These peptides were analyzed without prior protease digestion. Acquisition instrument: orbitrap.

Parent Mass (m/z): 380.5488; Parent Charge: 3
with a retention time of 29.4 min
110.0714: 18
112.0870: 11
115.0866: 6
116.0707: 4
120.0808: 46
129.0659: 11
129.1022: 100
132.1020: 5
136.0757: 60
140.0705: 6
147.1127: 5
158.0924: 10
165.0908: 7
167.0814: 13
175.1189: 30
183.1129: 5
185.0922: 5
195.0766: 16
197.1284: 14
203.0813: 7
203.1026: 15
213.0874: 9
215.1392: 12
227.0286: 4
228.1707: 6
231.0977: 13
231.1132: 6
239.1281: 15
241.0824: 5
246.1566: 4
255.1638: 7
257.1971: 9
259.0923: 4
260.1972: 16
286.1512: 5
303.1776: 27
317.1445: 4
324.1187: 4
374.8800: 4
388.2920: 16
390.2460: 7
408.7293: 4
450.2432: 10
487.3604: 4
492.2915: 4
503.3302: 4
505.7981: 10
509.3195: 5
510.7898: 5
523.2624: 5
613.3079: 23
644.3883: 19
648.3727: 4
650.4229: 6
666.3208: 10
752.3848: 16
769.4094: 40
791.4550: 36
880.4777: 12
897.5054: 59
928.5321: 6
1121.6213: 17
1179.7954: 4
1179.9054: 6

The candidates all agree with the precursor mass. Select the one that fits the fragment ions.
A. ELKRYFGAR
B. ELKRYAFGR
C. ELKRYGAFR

ELKRYFGAR, listed as A.

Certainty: 99%
Fragment annotation:
Imm-Y 136.0757
y7 897.5054
Imm-F 120.0808
y6 769.4094
y1 175.1189
y3 303.1776
y5 613.3079
y6-NH3 752.3848
a2 215.1392
y7-NH3 880.4777
int(GA) 129.0659
Imm-R-NH3 112.0870
y4 450.2432
y1-NH3 158.0924
y8 2+ 505.7981
b4-H2O 2+ 255.1638
b4-H2O 509.3195
y3-NH3 286.1512
y2 246.1566